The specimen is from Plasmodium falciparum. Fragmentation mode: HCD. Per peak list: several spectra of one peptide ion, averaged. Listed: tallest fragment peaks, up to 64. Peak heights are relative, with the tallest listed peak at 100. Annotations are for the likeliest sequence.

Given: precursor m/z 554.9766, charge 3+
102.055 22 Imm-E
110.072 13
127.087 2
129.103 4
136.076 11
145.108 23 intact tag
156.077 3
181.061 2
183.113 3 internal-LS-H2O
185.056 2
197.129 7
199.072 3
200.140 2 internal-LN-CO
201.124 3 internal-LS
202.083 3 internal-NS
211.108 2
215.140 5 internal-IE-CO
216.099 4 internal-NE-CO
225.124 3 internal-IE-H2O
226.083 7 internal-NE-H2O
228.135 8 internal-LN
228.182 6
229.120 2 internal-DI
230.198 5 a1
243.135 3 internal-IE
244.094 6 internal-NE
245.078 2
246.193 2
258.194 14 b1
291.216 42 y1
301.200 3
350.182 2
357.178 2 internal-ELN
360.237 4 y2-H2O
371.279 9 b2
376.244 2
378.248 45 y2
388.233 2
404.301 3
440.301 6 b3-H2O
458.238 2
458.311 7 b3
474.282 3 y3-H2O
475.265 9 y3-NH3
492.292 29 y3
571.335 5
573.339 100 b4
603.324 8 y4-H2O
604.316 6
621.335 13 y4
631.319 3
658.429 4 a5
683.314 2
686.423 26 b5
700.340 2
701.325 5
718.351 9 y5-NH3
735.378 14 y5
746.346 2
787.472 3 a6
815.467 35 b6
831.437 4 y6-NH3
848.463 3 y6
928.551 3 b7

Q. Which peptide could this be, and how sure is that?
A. (itraq4)-ILSDIELNENSK(itraq4)
ID confidence: secure
Alternatives: none